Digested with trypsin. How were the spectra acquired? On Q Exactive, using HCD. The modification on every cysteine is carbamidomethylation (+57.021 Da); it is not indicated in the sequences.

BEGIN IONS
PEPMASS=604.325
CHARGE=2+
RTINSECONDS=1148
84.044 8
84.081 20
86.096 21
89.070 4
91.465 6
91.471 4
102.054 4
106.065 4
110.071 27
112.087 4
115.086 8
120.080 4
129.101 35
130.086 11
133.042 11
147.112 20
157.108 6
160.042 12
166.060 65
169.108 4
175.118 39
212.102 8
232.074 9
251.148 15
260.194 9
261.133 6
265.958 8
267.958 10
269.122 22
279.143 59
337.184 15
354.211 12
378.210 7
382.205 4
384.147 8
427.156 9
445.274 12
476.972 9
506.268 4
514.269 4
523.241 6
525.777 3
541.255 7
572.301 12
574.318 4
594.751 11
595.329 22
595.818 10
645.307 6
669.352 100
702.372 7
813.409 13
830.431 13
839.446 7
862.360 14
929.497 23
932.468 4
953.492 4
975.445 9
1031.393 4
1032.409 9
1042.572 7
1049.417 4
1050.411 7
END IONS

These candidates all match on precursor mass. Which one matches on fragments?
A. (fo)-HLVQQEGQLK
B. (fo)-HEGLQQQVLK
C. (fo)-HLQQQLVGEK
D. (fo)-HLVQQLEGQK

The answer is A.

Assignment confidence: 0.90
Labelled peaks:
  84.044 immonium E-H2O
  84.081 immonium K-NH3
  86.096 immonium L/I
  102.054 immonium E
  110.071 immonium H
  129.101 y1-H2O
  130.086 y1-NH3
  147.112 y1
  166.060 b1
  251.148 a2
  260.194 y2
  261.133 b2-H2O
  279.143 b2
  378.210 b3
  445.274 y4
  506.268 b4
  574.318 y5
  702.372 y6
  813.409 y7-NH3
  830.431 y7
  929.497 y8
  1042.572 y9